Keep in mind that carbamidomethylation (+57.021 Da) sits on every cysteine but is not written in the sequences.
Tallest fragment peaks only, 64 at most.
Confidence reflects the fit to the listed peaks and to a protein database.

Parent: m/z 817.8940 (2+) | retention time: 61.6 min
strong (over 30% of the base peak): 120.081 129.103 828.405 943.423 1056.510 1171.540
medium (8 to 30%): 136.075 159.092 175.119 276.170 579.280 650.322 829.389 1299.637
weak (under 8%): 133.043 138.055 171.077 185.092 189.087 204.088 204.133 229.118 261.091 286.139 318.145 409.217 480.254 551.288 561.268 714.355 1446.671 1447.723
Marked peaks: 175.12 (y1+ +R), 409.22 (y3+ +SF), 480.25 (y4+ +A), 551.29 (y5+ +A), 714.36 (y6+ +Y), 828.41 (y7+ +N), 943.42 (y8+ +D), 1056.51 (y9+ +I), 1171.54 (y10+ +D), 1299.64 (y11+ +K), 650.32 (y11++), 189.09 (b2+ +ST), 579.28 (b5+ +FKD), 171.08 (b2-H2O+), 318.15 (b3-H2O+), 561.27 (b5-H2O+), 229.12 (internal DI), 276.17 (internal FK), 120.08 (immonium F), 136.08 (immonium Y)
Potential peptides:
#1 STFKDIDNYAASFR	0.99
Modifications: none | Formula: C73H107N19O24 | Error: -0.1 ppm | Matched intensity: 72% | Bond coverage: 11 of 13 | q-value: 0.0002 | Order not fixed by the main ion series: S1-T2, S12-F13

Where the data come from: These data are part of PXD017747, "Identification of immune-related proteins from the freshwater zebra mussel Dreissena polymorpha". Organism: Dreissena polymorpha. Digestion of the proteins employed trypsin. Mass spectrometer used: Q Exactive HF.